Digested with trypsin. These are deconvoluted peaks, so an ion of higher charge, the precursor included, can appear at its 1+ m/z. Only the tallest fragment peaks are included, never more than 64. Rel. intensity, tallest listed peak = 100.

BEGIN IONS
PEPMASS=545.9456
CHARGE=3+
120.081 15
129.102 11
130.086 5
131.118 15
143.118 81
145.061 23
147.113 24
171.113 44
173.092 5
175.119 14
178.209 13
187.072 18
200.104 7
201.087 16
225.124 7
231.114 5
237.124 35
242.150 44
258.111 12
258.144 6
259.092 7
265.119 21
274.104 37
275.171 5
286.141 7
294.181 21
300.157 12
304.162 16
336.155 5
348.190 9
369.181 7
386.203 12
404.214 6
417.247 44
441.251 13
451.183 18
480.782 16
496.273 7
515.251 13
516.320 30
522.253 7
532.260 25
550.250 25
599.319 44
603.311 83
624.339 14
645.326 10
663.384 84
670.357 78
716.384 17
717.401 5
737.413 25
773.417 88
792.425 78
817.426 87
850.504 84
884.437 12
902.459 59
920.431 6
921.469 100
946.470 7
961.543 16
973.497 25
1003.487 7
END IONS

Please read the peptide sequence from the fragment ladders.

Precursor: m/z 545.9456; charge: 3+; neutral mass: 1634.815 Da.

Starting from water plus a proton (19.018), the y series reads from the C-terminus:
y1 147.113: +128.095 = K
y2 275.171: +128.058 = Q
y3 404.214: +129.043 = E
y5 603.311: +199.097 = a gap that could be A + Q
y6 716.384: +113.073 = L/I
y7 773.417: +57.033 = G
y8 902.459: +129.042 = E
y9 973.497: +71.038 = A
MH+ - last y ion: 662.33 = an unread stretch

Starting from a proton (1.007), the b series reads from the N-terminus:
b2 265.119: +264.112 = a gap that could be T + Y
b3 336.155: +71.036 = A
b4 451.183: +115.028 = D
b5 550.250: +99.067 = V
b? 920.431: +370.181 = an unread stretch

b 550.250 plus y 973.497 differs from the neutral mass plus two protons by 113.08 = L/I

These singly charged ions give only part of the sequence: <gap 264.112>ADVLAEGL<gap 199.097>EQK. Mass does not tell L from I, so L stands for either.

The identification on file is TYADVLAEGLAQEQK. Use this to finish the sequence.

TY weighs 264.111, for the gap of 264.112.
AQ weighs 199.096, for the gap of 199.097.
Total: 1634.815 Da calculated, 1634.815 Da from the precursor.

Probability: 99%
Peak identities: y1-H2O = 129.102, y1-NH3 = 130.086, y1 = 147.113, a2 = 237.124, int. GLA = 242.150, int. AEG = 258.111, y2-NH3 = 258.144, b2 = 265.119, y2 = 275.171, int. ADV = 286.141, int. EGL = 300.157, b3 = 336.155, y3-H2O = 386.203, y3 = 404.214, b4 = 451.183, y4-NH3 = 515.251, a5 = 522.253, b5 = 550.250, y5 = 603.311, b6-H2O = 645.326, y6 = 716.384, y7 = 773.417, y8-H2O = 884.437, y8 = 902.459, b9 = 920.431, y9 = 973.497